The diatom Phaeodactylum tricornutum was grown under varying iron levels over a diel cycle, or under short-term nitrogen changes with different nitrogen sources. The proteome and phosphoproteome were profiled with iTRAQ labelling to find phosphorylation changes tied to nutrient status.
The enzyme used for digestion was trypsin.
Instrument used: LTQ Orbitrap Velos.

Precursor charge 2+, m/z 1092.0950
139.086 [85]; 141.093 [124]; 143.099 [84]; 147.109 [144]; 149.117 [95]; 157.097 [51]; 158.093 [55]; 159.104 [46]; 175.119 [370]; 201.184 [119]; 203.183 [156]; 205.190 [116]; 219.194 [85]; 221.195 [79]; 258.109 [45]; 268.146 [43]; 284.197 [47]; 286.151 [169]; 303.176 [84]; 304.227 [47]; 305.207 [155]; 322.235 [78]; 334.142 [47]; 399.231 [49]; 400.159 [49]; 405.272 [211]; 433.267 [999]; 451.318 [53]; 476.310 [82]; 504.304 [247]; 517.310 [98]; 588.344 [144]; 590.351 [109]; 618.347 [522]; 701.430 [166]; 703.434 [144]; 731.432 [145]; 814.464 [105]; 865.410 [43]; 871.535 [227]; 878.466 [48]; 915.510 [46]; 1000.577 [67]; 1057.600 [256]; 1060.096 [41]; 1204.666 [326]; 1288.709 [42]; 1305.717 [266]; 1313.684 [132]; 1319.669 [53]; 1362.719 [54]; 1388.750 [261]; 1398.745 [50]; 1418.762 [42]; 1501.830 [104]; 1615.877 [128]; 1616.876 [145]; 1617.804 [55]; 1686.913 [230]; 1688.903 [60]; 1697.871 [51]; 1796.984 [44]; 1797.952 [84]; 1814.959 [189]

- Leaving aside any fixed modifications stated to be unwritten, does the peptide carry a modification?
  Yes. To report: an iTRAQ 8-plex tag on the N-terminus and oxidation on M5.

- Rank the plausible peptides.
  (+304.21)-QANLM(+15.99)TFGEAVLATIQR, 0.99

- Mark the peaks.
  158.093	y1-NH3
175.119	y1
258.109	int(GEA)
284.197	int(AVL)
286.151	y2-NH3
303.176	y2
334.142	int(FGE)
399.231	y3-NH3
405.272	a1
433.267	b1
476.310	a2
504.304	b2
517.310	y4
588.344	y5
590.351	a3
618.347	b3
701.430	y6
703.434	a4
731.432	b4
871.535	y8
878.466	b5
1000.577	y9
1057.600	y10
1060.096	parent-CH4SO^2
1204.666	y11
1305.717	y12
1388.750	y13-CH4SO
1418.762	b11-CH4SO
1501.830	y14-CH4SO
1615.877	y15-CH4SO
1616.876	y15-CH4SO 13C
1686.913	y16-CH4SO

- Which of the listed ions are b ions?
  b1, b2, b3, b4 and b5.

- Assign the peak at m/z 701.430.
  The ion observed at m/z 701.430 is y6. It represents the last 6 residues (LATIQR), charge 1+.

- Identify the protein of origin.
  Isocitrate lyase (PHATRDRAFT_51088, B7G518), residues 351 to 367.